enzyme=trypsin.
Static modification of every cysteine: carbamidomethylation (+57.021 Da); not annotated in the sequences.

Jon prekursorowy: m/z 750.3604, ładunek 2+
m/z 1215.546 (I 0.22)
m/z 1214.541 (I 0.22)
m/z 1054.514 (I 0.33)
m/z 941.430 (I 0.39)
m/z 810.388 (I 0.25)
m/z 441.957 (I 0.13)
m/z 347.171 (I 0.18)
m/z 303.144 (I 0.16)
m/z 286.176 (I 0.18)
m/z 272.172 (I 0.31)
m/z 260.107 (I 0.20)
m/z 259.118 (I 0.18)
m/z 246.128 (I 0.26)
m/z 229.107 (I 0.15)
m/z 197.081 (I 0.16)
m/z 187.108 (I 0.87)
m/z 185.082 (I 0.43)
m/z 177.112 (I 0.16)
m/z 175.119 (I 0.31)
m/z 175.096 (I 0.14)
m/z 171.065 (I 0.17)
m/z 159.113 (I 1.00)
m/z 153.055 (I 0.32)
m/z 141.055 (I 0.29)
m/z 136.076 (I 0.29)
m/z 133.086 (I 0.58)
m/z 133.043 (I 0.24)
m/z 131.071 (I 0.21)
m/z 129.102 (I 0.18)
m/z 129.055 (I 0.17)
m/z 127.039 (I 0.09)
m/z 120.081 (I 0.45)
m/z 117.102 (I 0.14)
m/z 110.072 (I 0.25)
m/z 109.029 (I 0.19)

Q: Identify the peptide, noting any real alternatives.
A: SVVCLMNNFYPR
Certainty: firm

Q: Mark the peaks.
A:
175.12: y1
272.17: y2
810.39: y6
941.43: y7
1054.51: y8
1214.54: y9
187.11: b2
286.18: b3
159.11: a2
260.11: internal VC
120.08: immonium F
133.04: immonium C(cam)
136.08: immonium Y
1215.55: y9 13C

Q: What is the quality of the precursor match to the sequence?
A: +0.1 ppm, based on a calculated m/z of 750.3603.

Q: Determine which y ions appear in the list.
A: y1, y2, y6, y7, y8 and y9.

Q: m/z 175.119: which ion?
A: m/z 175.119 represents y1, namely the last residue (R), charge 1+.